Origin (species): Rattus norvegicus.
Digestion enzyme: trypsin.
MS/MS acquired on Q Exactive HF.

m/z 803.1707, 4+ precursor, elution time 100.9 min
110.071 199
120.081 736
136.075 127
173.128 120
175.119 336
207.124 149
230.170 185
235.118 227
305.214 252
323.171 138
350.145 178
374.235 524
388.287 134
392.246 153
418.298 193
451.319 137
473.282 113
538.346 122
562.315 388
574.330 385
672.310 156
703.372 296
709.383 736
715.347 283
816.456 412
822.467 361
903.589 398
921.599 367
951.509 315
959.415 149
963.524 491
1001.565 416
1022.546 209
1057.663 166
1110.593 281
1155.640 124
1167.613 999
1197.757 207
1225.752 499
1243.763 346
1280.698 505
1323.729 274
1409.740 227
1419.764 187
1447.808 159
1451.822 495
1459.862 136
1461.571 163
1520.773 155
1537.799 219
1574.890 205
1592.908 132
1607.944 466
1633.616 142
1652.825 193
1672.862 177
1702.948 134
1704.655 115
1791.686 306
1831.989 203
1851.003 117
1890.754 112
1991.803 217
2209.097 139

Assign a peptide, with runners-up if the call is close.
(+304.21)-S(+79.97)PK(+304.21)PGPAPHDQELGFFLETGLQR (confidence 99%)

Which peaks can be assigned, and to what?
y1 +R 175.119; y4 +GLQ 473.282; y5 +T 574.330; y6 +E 703.372; y7 +L 816.456; y8 +F 963.524; y9 +F 1110.593; y10 +G 1167.613; y11 +L 1280.698; y12 +E 1409.740; y13 +Q 1537.799; y14 +D 1652.825; y20 2209.097; b3 +(+304.21)-S(+79.97)PK(+304.21) 1001.565; b5 +PG 1155.640; b7 +PA 1323.729; b10 +PHD 1672.862; y13-NH3 1520.773; b3-H3PO4 903.589; b5-H3PO4 1057.663; b7-H3PO4 1225.752; b9-H3PO4 1459.862; b10-H3PO4 1574.890; b11-H3PO4 1702.948; b12-H3PO4 1831.989; int(PH-CO) 207.124; int(PH) 235.118; int(PGPA) 323.171; int(PHD) 350.145; imm H 110.071; imm F 120.081; cleaved tag 305.214